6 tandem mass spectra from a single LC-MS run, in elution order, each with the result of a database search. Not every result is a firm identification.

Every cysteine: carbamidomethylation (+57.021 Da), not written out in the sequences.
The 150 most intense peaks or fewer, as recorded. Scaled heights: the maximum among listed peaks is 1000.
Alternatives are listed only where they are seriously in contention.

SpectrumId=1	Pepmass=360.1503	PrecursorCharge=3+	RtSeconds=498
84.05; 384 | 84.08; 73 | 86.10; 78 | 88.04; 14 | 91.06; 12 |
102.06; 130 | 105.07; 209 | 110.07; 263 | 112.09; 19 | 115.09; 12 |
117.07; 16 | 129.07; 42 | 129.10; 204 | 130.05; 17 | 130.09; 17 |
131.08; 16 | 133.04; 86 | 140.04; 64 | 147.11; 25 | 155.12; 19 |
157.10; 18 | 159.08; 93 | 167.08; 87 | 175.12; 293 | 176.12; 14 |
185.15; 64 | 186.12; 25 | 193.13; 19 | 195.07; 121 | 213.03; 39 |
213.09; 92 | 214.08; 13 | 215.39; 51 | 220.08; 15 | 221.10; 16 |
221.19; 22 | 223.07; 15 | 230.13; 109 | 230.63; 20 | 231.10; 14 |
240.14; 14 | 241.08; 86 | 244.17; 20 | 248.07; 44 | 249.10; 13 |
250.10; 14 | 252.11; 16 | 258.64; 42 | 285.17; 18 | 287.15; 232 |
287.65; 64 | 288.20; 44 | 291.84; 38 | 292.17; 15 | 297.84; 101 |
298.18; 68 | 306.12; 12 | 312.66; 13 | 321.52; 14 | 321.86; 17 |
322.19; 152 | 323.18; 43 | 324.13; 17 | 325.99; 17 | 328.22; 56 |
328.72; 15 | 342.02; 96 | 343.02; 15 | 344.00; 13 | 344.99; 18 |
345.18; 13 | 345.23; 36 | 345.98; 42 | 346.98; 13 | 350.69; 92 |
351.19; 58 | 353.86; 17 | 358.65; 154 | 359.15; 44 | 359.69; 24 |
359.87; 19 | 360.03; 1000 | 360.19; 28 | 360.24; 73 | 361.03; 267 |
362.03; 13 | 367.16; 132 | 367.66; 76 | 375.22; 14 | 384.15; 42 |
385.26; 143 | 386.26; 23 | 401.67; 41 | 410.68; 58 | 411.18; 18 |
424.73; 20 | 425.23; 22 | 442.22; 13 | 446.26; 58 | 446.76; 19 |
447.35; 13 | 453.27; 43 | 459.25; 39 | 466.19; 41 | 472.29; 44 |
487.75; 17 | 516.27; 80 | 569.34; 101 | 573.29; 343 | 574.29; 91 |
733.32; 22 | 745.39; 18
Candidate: EESCGGHFR
Est. probability: 0.99
Share of listed intensity explained: 38% | Bonds covered: 7 of 8
Ion assignments: imm. E-H2O (84.05), y5 (573.29), y1 (175.12), imm. H (110.07), y5(2+) (287.15), y2 (322.19), y6(2+) (367.16), a1 (102.06), y3(2+) (230.13), y5 isotope (574.29), b2-H2O (241.08), imm. C(cam) (133.04), y4 (516.27), y6(2+) isotope (367.66), y5(2+) isotope (287.65), y7(2+) (410.68), y4(2+) (258.64), y8-H2O(2+) (466.19), y7-H2O(2+) (401.67), y3 (459.25), y6 (733.32), y3(2+) isotope (230.63), imm. R-NH3 (112.09), y7(2+) isotope (411.18), GGH internal (252.11), a2 (231.10), y1 isotope (176.12), y3-NH3 (442.22)

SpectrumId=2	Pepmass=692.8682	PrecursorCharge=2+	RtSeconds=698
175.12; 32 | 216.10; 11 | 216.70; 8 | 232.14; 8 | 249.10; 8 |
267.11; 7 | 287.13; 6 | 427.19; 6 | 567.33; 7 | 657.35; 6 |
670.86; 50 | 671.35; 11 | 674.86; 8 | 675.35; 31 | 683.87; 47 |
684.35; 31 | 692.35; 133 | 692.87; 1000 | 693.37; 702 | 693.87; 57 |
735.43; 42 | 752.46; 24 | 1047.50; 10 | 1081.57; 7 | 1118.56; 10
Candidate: ASGAGTSTPAPVRGR
Est. probability: 0.90
Share of listed intensity explained: 88% | Bonds covered: 6 of 14
Ion assignments: precursor(2+) (692.87), precursor(2+) isotope (693.37), precursor(2+) 2nd isotope (693.87), precursor-H2O(2+) (683.87), y7-NH3 (735.43), y1 (175.12), precursor-NH3(2+) (684.35), y7 (752.46), b3 (216.10), y2 (232.14), y5-NH3 (567.33), y11-NH3 (1081.57), b6-H2O (427.19), y14(2+) (657.35), b4 (287.13)

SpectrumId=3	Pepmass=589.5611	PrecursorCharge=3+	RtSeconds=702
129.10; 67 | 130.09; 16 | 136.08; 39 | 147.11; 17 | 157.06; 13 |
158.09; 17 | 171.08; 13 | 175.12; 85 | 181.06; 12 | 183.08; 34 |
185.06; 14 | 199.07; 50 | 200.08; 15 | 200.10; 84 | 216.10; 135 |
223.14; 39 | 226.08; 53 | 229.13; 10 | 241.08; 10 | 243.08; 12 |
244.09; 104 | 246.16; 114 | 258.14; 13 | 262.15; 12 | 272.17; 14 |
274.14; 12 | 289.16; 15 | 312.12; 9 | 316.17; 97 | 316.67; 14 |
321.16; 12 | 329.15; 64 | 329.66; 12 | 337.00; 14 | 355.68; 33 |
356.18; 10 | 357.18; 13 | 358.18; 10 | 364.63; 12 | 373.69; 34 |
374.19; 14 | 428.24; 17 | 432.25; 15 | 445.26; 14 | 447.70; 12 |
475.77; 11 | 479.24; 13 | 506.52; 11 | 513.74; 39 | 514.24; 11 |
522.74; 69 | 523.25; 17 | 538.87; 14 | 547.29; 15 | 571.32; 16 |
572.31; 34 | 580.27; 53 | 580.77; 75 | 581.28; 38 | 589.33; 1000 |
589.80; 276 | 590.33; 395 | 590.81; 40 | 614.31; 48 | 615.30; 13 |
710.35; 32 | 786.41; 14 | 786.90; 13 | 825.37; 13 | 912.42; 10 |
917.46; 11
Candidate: no confident match

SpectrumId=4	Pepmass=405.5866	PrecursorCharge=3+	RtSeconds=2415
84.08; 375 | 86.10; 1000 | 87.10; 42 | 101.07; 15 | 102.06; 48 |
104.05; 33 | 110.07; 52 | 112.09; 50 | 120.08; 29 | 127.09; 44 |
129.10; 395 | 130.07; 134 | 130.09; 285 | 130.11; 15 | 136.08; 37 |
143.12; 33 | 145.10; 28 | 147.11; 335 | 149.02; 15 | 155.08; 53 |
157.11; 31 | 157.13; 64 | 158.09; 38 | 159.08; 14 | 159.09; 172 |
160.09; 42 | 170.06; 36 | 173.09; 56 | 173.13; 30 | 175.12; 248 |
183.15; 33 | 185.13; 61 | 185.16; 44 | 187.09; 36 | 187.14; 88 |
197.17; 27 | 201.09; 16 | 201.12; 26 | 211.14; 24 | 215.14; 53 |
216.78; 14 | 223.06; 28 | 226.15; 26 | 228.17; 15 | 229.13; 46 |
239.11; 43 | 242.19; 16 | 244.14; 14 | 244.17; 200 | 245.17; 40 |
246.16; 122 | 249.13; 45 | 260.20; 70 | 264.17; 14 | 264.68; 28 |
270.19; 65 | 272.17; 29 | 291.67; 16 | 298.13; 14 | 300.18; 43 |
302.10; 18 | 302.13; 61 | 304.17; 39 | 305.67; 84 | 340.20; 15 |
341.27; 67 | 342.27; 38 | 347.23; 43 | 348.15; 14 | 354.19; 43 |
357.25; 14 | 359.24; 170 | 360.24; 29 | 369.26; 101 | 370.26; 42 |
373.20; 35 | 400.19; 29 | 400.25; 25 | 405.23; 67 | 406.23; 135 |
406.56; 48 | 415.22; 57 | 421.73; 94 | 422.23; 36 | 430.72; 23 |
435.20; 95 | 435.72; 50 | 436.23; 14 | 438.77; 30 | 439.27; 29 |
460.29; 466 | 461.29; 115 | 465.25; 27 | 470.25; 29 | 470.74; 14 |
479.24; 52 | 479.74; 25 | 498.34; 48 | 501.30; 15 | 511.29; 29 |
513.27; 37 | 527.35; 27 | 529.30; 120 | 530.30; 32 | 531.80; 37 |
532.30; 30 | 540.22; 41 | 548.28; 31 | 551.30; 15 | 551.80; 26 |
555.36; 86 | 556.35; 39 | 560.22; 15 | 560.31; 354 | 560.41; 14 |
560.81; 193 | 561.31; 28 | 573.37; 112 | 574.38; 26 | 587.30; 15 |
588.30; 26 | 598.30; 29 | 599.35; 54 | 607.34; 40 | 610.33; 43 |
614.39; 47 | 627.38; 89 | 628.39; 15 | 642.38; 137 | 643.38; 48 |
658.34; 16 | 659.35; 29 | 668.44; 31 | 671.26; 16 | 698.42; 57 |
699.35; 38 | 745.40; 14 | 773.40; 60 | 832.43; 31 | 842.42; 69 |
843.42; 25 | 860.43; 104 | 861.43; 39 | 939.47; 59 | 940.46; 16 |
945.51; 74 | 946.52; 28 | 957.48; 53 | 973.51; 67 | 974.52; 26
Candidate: KVTAELLTLAR
Est. probability: 0.99
Share of listed intensity explained: 36% | Bonds covered: 8 of 10
Ion assignments: imm. L/I (86.10), y4 (460.29), imm. K-NH3 (84.08), y1 (175.12), y3 (359.24), b6 (642.38), y2 (246.16), b5 (529.30), y4 isotope (461.29), y5 (573.37), y5-H2O (555.36), TAE internal (302.13), TAEL internal (415.22), imm. R-NH3 (112.09), imm. E (102.06), b6 isotope (643.38), a6 (614.39), y2-NH3 (229.13), imm. L/I isotope (87.10), y5-NH3 (556.35), y1-NH3 (158.09), b5 isotope (530.30), y6-H2O (668.44), y1-H2O (157.11), b5-H2O (511.29), y3 isotope (360.24), y5 isotope (574.38), b4 (400.25), b2-NH3 (211.14), b2 (228.17)

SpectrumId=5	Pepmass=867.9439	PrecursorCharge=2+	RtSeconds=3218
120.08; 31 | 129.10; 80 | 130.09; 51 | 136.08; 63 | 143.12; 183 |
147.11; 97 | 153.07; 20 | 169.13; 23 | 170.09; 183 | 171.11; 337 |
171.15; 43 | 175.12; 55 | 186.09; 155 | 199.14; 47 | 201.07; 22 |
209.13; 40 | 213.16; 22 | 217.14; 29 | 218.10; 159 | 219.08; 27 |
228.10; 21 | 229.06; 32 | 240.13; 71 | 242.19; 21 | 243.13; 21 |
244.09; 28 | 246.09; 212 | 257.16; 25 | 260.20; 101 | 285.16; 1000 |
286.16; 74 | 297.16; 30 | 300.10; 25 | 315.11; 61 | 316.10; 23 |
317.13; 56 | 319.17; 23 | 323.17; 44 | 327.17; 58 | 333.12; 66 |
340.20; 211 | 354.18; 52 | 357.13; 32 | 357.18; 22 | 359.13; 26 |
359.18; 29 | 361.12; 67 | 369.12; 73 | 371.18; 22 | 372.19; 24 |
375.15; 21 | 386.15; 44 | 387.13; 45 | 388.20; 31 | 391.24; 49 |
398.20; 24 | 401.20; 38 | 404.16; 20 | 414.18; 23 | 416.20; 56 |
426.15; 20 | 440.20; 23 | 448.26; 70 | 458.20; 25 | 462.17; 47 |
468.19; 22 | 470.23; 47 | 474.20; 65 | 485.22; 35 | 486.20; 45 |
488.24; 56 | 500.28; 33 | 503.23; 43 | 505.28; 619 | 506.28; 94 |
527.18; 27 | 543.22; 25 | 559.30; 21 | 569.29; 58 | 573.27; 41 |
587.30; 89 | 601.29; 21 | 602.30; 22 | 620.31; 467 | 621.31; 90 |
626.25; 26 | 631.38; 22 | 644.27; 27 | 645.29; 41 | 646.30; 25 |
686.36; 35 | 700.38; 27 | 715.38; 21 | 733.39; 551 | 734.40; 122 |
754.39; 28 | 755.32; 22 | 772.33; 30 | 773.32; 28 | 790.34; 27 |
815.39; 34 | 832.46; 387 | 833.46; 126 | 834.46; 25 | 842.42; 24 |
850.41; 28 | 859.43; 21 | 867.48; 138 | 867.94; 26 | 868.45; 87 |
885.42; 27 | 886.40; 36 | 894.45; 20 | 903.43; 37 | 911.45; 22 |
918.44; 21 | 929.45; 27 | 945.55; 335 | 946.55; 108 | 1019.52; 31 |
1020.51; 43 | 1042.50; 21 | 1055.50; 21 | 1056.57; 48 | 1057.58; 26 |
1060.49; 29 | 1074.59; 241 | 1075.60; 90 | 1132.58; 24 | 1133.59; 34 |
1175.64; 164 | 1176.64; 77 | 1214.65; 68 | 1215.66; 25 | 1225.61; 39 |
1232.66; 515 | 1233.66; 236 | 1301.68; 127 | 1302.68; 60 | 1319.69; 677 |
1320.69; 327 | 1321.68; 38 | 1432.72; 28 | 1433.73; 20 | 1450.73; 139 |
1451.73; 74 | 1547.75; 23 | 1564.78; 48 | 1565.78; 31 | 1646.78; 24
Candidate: VANMSGTELVIDGGMLK
Est. probability: 0.99
Share of listed intensity explained: 74% | Bonds covered: 15 of 16
Ion assignments: b3 (285.16), y13 (1319.69), y5 (505.28), y7 (733.39), y12 (1232.66), y6 (620.31), y8 (832.46), b2 (171.11), y9 (945.55), y13 isotope (1320.69), y10 (1074.59), y12 isotope (1233.66), NM internal (246.09), a2 (143.12), y11 (1175.64), NM-CO internal (218.10), AN internal (186.09), y14 (1450.73), y13-H2O (1301.68), y8 isotope (833.46), y7 isotope (734.40), y9 isotope (946.55), y2 (260.20), y1 (147.11), y5 isotope (506.28), y6 isotope (621.31), y10 isotope (1075.60), y1-H2O (129.10), y11 isotope (1176.64), y14 isotope (1451.73), y4 (448.26), y12-H2O (1214.65), DGGM internal (361.12), NMS internal (333.12), NMS-H2O internal (315.11), y13-H2O isotope (1302.68), ANM internal (317.13), b4 (416.20), y1-NH3 (130.09), y3 (391.24), y15 (1564.78), b5-NH3 (486.20), b5 (503.23), y13 2nd isotope (1321.68), GTEL internal (401.20), b9 (903.43), b9-NH3 (886.40), b5-H2O (485.22), a4 (388.20), y15 isotope (1565.78), b8-H2O (772.33), b8-NH3 (773.32), y14-H2O (1432.72), b7-NH3 (644.27), b9-H2O (885.42), MS internal (219.08), b8 (790.34), b6-NH3 (543.22), y12-H2O isotope (1215.66), a3 (257.16), y15-NH3 (1547.75), y6-H2O (602.30), MS-H2O internal (201.07), LV internal (213.16), precursor-NH3(2+) (859.43), y7-H2O (715.38), EL internal (243.13), y2-H2O (242.19), y14-H2O isotope (1433.73), ANMS internal (404.16)

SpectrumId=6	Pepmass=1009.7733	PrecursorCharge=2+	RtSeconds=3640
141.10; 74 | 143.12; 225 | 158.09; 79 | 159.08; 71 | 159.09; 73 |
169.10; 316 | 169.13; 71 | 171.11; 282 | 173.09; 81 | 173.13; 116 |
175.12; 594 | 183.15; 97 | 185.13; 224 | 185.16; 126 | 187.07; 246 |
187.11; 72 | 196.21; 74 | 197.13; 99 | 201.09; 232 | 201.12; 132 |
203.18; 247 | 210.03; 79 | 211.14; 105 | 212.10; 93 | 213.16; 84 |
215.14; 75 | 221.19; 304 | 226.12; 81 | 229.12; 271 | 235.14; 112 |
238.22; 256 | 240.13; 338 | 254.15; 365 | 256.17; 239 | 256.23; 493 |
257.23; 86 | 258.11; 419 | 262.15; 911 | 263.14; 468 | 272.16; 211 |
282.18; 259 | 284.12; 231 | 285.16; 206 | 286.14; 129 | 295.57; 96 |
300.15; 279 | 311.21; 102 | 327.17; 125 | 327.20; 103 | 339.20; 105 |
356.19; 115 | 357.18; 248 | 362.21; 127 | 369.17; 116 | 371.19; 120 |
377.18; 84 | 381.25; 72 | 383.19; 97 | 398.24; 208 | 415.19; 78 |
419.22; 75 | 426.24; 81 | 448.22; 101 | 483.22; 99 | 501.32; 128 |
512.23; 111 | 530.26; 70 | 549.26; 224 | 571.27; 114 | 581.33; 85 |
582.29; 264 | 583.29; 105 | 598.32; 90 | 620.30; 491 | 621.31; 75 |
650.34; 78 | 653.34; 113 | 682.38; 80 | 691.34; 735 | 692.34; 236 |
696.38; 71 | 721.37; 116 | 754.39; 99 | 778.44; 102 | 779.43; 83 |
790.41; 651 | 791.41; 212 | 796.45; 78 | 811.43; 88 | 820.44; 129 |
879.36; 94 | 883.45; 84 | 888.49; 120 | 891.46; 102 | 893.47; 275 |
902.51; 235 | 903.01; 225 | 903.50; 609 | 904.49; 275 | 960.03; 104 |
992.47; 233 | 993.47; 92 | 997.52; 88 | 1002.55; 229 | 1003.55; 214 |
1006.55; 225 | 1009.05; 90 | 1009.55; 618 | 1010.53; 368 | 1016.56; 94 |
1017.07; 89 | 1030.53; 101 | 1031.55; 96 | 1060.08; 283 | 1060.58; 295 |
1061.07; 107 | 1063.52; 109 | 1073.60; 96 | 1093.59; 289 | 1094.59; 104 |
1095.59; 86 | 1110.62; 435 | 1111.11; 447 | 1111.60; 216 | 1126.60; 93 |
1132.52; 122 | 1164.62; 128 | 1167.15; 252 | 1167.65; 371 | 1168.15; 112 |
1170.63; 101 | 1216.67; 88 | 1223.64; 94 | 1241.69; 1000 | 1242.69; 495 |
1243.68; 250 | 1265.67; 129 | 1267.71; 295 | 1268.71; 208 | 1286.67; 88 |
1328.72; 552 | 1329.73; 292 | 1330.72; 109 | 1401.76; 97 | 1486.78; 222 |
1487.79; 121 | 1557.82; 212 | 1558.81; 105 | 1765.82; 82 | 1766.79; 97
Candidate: unknown

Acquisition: The biological material was derived from Frankia alni ACN14a. Digestion enzyme: trypsin. The instrument was Q Exactive.